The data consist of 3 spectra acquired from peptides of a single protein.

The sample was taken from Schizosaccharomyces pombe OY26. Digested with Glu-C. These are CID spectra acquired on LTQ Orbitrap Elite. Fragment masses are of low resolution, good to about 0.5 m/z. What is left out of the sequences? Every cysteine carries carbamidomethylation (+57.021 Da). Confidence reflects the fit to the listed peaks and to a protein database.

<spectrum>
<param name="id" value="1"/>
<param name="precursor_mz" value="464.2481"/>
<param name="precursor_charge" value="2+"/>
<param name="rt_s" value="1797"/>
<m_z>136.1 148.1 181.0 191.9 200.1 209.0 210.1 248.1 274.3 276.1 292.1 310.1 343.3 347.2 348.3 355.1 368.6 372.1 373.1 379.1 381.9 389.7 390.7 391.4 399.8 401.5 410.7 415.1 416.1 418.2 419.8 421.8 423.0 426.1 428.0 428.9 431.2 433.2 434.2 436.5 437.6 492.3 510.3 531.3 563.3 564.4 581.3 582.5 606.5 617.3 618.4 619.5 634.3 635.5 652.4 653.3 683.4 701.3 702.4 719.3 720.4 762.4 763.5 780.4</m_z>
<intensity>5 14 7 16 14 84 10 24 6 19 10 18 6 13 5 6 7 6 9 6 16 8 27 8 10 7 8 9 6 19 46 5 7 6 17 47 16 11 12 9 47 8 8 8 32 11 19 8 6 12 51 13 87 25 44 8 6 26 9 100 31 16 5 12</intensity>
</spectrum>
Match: AHTSLAAKE
ID confidence: 0.99
Peak identities: y1 148.1 | y2 276.1 | y3 347.2 | y4 418.2 | y5 531.3 | y6 618.4 | y7 719.3 | y8(2+) 428.9 | b2 209.0 | b3 310.1 | b5 510.3 | b6 581.3 | b7 652.4 | b8 780.4 | b3-H2O 292.1 | b4-H2O 379.1 | b5-H2O 492.3 | b6-H2O 563.3 | b7-H2O 634.3 | b8-H2O 762.4 | a2 181.0 | b6-H2O 13C 564.4 | b6 13C 582.5 | y6 13C 619.5 | b7 13C 653.3 | y7 13C 720.4

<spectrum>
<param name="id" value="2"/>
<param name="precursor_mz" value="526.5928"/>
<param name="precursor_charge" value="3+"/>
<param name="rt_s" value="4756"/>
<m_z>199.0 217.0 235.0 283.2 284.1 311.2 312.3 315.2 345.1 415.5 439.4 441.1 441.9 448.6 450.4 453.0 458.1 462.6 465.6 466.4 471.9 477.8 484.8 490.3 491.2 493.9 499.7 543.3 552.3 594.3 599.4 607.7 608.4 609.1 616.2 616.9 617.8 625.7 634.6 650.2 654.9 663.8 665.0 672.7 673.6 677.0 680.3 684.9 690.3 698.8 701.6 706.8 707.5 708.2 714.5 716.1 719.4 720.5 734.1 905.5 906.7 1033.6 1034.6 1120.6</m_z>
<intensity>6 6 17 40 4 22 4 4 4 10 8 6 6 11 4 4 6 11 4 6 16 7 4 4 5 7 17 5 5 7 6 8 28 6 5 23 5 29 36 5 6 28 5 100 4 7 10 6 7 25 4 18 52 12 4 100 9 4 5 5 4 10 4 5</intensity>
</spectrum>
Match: FYFKKDSLWQSE
ID confidence: 0.98
Peak identities: y2 235.0 | y9 1120.6 | y10(2+) 634.6 | b2 311.2 | b3 458.1 | b5 714.5 | b6(2+) 415.5 | b9(2+) 608.4 | b10(2+) 672.7 | b10(3+) 448.6 | y2-H2O 217.0 | y3-H2O 345.1 | a2 283.2 | b10-NH3(2+) or b10-H2O(2+) 663.8 | b11-H2O(2+) or y11-H2O(2+) 706.8 | y11(2+) or b11(2+) 716.1

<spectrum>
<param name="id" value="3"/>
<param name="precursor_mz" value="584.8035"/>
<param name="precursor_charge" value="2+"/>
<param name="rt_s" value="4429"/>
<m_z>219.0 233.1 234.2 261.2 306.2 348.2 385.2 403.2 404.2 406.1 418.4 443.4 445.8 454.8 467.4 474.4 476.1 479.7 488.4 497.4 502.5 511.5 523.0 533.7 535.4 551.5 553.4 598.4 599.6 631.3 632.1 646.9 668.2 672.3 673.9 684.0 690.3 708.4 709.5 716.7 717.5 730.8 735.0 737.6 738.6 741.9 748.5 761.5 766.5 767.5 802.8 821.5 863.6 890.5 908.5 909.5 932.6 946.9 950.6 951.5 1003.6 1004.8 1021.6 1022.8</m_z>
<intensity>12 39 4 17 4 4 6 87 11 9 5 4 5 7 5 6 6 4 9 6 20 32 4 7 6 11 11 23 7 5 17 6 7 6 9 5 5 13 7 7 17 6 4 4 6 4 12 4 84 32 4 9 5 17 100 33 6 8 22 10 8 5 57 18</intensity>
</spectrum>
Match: FLSLHPAPSAE
ID confidence: 0.98
Peak identities: y2 219.0 | y3 306.2 | y4 403.2 | y5 474.4 | y7 708.4 | y8 821.5 | y9 908.5 | y9(2+) 454.8 | y10 1021.6 | b2 261.2 | b3 348.2 | b5 598.4 | b7 766.5 | b8 863.6 | b9 950.6 | y4-H2O 385.2 | y7-H2O 690.3 | y9-H2O 890.5 | b4-H2O 443.4 | b7-H2O 748.5 | b9-H2O 932.6 | a2 233.1 | y10-H2O(2+) or b10-H2O(2+) 502.5 | y10(2+) or b10(2+) 511.5 | y4 13C 404.2 | b5 13C 599.6 | y7 13C 709.5 | b7 13C 767.5 | y9 13C 909.5 | b9 13C 951.5 | y10 13C 1022.8

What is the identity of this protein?
Fatty acid synthase subunit beta (fas1, Q9UUG0).